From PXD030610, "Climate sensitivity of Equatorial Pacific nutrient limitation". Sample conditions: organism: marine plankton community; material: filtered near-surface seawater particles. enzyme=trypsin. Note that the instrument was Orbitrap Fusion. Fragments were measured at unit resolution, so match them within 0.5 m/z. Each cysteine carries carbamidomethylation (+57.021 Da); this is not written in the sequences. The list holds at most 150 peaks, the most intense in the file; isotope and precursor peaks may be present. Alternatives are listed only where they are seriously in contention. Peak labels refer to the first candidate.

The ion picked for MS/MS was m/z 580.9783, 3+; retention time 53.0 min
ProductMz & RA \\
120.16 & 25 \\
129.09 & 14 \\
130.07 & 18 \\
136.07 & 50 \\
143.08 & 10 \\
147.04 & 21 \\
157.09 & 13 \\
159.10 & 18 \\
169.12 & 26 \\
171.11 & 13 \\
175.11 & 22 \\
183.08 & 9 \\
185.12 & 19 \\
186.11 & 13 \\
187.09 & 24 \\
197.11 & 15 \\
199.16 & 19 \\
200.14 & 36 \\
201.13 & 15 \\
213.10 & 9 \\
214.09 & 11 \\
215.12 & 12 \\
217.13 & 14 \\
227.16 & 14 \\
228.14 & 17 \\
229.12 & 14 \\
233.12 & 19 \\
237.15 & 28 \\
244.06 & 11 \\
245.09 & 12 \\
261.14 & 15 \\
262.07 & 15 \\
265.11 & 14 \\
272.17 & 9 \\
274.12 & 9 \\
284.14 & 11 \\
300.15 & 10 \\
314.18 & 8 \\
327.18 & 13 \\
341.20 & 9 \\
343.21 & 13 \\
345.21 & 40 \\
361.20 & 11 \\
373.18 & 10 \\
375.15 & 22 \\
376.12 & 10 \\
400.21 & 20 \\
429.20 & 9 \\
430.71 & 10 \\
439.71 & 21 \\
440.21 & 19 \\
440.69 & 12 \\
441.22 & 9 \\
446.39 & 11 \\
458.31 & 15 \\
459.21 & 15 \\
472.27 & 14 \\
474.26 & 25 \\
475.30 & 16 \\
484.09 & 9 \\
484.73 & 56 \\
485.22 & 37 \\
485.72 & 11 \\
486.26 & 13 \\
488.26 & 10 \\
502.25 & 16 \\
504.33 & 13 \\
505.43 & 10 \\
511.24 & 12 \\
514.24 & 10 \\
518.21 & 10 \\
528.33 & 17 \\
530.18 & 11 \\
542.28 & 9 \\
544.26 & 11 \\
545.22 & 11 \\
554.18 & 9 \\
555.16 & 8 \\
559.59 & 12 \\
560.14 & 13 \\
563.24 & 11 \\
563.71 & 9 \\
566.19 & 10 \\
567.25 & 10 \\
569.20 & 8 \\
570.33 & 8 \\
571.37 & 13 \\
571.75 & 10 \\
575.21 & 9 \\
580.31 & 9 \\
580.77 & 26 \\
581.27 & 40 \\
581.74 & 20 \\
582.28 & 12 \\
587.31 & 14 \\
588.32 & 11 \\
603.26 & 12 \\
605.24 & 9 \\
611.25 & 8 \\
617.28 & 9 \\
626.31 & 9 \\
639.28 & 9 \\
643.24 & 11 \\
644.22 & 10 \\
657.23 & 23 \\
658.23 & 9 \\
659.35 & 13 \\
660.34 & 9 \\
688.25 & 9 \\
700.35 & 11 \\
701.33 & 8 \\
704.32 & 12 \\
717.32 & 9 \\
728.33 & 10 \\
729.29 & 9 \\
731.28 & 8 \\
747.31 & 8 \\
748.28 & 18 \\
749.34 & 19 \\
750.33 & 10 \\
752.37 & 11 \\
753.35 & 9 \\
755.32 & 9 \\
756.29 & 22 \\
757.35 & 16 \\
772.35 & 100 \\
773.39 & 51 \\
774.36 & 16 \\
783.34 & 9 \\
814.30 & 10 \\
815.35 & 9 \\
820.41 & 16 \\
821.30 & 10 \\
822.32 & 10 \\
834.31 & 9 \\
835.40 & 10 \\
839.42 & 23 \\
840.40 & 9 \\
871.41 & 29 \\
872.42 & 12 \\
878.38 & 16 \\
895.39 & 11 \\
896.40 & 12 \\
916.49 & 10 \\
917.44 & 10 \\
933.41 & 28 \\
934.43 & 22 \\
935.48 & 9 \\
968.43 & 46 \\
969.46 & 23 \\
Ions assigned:
| m/z | ion |
|---|---|
| 147.04 | y1 +K |
| 343.21 | y3 +PV |
| 400.21 | y4 +G |
| 528.33 | y5 +Q |
| 657.23 | y6 +E |
| 772.35 | y7 +D |
| 871.41 | y8 +V |
| 968.43 | y9 +P |
| 484.73 | y9 2+ |
| 261.14 | b2 +IF |
| 375.15 | b3 +N |
| 474.26 | b4 +V |
| 587.31 | b5 +L |
| 233.12 | a2 |
| 755.32 | b7-H2O or y7-NH3 |
| 658.23 | y6 13C |
| 872.42 | y8 13C |
Sequence: IFNVLGEPVDEQGPVK (99%)
Chemical formula: C79H125N19O25
Calculated monoisotopic mass: 1739.9094 Da
Share of listed intensity explained: 19%
Bond coverage: 12 of 15
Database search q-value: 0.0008
Residues whose order the peaks leave open: I1-F2, G6-E7, P14-V15